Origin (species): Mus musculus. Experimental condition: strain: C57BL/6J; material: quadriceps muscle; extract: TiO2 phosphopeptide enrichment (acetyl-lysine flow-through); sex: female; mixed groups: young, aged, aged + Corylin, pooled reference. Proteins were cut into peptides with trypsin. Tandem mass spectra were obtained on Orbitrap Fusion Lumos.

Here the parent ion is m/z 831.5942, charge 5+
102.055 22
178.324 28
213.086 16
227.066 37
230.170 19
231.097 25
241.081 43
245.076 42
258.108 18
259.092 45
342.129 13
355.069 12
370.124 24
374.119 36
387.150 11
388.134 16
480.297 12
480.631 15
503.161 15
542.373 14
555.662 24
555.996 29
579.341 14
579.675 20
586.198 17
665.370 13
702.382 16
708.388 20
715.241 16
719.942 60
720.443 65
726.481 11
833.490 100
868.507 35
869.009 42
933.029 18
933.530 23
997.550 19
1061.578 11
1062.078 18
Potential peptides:
  [Acetyl]-SDEETEQVEEEAQEEEVQEEAPEPEEK[TMT6plex]PRPK[TMT6plex] (fairly confident)
Mods: acetylation on the N-terminus, a TMT 6/10/11-plex tag on K27 and a TMT 6/10/11-plex tag on K31
Calculated mass: 4152.9388 Da
Precursor error: -1.0 ppm
Matched intensity: 82%
Observed mass: 4152.935 Da
Stretches of unproven order: S1-D2, T5-V17, P22-E23, P24-E26, P28-K31
Peaks accounted for:
102.055 22 a(1)
178.324 28 n/a
213.086 16 int ET-H2O
227.066 37 b(2)-H2O
230.170 19 cleaved tag
231.097 25 int ET
241.081 43 int EE-H2O
245.076 42 b(2)
258.108 18 int EQ
259.092 45 int EE
342.129 13 n/a
355.069 12 n/a
370.124 24 int EEE-H2O
374.119 36 b(3)
387.150 11 int QEE
388.134 16 int EEE
480.297 12 y(8)³⁺
480.631 15 y(8)³⁺+i
503.161 15 b(4)
542.373 14 y(5)²⁺
555.662 24 y(10)³⁺
555.996 29 y(10)³⁺+i
579.341 14 y(11)³⁺
579.675 20 y(11)³⁺+i
586.198 17 b(5)-H2O
665.370 13 y(13)³⁺
702.382 16 n/a
708.388 20 n/a
715.241 16 b(6)-H2O
719.942 60 y(8)²⁺
720.443 65 y(8)²⁺+i
726.481 11 y(4)
833.490 100 n/a
868.507 35 y(11)²⁺
869.009 42 y(11)²⁺+i
933.029 18 y(12)²⁺
933.530 23 y(12)²⁺+i
997.550 19 y(13)²⁺
1061.578 11 y(14)²⁺
1062.078 18 y(14)²⁺+i